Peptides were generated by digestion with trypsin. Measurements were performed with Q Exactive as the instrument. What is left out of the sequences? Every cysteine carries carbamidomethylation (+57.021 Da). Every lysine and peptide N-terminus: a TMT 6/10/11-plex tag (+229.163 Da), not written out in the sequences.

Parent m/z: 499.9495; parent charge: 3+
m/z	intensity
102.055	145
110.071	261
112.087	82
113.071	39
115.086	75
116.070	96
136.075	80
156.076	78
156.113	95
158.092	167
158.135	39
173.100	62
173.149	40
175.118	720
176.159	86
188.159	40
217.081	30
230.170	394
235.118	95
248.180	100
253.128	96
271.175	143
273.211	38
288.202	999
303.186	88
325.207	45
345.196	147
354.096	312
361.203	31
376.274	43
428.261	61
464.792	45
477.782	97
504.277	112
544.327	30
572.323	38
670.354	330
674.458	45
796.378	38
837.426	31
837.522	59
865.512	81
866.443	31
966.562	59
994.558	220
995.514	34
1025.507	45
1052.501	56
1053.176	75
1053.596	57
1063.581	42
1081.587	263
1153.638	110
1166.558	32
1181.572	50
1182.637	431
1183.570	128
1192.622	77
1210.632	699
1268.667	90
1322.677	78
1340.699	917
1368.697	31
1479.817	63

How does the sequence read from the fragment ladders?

Charge 3+ and m/z 499.9495 put the neutral mass of the precursor at 1496.827 Da.

Starting from water plus a proton (19.018), the y series reads from the C-terminus:
y1 175.118: +156.100 = R
y2 288.202: +113.084 = L/I
y4 504.277: +216.075 = a mass that would fit D + T, or E + S
y6 796.378: +292.101 = a mass that would fit E + Y
y7 1153.638: +357.260 = K(+229.16)
Last y -> MH+ (whole peptide): 344.20 = D with the terminal +229.16

For the b series, read from the N-terminus and start from a proton (1.007):
b1 345.196: +344.189 = D with the terminal +229.16
b3 865.512: +520.316 = a mass that would fit K(+229.16) + Y
b4 994.558: +129.046 = E
b5 1081.587: +87.029 = S
b6 1210.632: +129.045 = E
Gap between the last b ion and the whole peptide (MH+, less water): 269.19 = a mass that would fit L/I + R

b 865.512 plus y 796.378 differs from the neutral mass plus two protons by 163.05 = Y

DKYESEIR is the matched peptide, and its calculated mass is 1496.824 Da. These steps cannot tell L from I.

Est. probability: 99%
Fragment matches:
imm. E: 102.055
imm. R-NH3: 112.087
imm. Y: 136.075
y1-NH3: 158.092
y1: 175.118
ES internal: 217.081
whole tag: 230.170
y2-NH3: 271.175
y2: 288.202
b1: 345.196
y4: 504.277
a2: 674.458
y6: 796.378
a3: 837.522
b3: 865.512
a4: 966.562
b4: 994.558
a5: 1053.596
b5-H2O: 1063.581
b5: 1081.587
y7: 1153.638
a6: 1182.637
b6-H2O: 1192.622
b6: 1210.632